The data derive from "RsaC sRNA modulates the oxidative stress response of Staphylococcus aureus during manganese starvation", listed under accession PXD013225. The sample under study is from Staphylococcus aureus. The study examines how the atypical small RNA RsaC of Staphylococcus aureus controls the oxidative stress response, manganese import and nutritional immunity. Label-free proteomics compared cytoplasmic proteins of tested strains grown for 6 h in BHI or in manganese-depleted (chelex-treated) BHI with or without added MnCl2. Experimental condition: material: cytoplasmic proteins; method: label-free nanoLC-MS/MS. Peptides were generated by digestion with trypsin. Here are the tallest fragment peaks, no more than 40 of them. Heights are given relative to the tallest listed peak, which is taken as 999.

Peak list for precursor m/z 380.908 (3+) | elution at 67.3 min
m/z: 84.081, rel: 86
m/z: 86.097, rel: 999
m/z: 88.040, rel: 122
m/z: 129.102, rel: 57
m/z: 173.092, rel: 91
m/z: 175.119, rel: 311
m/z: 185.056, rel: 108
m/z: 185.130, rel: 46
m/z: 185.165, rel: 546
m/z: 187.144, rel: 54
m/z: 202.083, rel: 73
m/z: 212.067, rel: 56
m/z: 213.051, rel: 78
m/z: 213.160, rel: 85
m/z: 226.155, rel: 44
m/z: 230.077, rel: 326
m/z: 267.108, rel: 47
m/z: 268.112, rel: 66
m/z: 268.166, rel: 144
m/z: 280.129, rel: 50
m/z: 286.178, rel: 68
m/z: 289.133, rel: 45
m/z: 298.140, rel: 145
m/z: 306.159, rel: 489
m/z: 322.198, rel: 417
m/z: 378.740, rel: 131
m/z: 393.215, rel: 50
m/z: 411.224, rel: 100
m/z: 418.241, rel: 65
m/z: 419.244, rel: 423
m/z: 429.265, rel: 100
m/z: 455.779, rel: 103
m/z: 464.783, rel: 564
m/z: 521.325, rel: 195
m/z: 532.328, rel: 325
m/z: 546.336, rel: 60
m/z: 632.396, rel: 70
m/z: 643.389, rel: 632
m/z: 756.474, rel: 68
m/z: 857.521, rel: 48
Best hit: VIATLPKKDR
Match probability: 99%
Elemental formula: C51H93N15O14
Calculated mass: 1139.7026 Da
Matched intensity: 66%
Cleavages seen: 8 of 9
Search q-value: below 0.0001
Order taken from the database: K8-D9
Ion assignments:
m/z: 84.081, rel: 86, label: immonium K-NH3
m/z: 86.097, rel: 999, label: immonium L/I
m/z: 88.040, rel: 122, label: immonium D
m/z: 129.102, rel: 57, label: unassigned
m/z: 173.092, rel: 91, label: int AT
m/z: 175.119, rel: 311, label: y1
m/z: 185.056, rel: 108, label: unassigned
m/z: 185.130, rel: 46, label: int IA
m/z: 185.165, rel: 546, label: a2
m/z: 187.144, rel: 54, label: unassigned
m/z: 202.083, rel: 73, label: unassigned
m/z: 212.067, rel: 56, label: unassigned
m/z: 213.051, rel: 78, label: unassigned
m/z: 213.160, rel: 85, label: b2
m/z: 226.155, rel: 44, label: int PK
m/z: 230.077, rel: 326, label: unassigned
m/z: 267.108, rel: 47, label: unassigned
m/z: 268.112, rel: 66, label: unassigned
m/z: 268.166, rel: 144, label: int IAT-H2O
m/z: 280.129, rel: 50, label: unassigned
m/z: 286.178, rel: 68, label: int IAT
m/z: 289.133, rel: 45, label: unassigned
m/z: 298.140, rel: 145, label: unassigned
m/z: 306.159, rel: 489, label: unassigned
m/z: 322.198, rel: 417, label: y5++
m/z: 378.740, rel: 131, label: y6++
m/z: 393.215, rel: 50, label: unassigned
m/z: 411.224, rel: 100, label: unassigned
m/z: 418.241, rel: 65, label: y3
m/z: 419.244, rel: 423, label: unassigned
m/z: 429.265, rel: 100, label: y7++
m/z: 455.779, rel: 103, label: y8-H2O++
m/z: 464.783, rel: 564, label: y8++
m/z: 521.325, rel: 195, label: y9++
m/z: 532.328, rel: 325, label: unassigned
m/z: 546.336, rel: 60, label: y4
m/z: 632.396, rel: 70, label: unassigned
m/z: 643.389, rel: 632, label: y5
m/z: 756.474, rel: 68, label: y6
m/z: 857.521, rel: 48, label: y7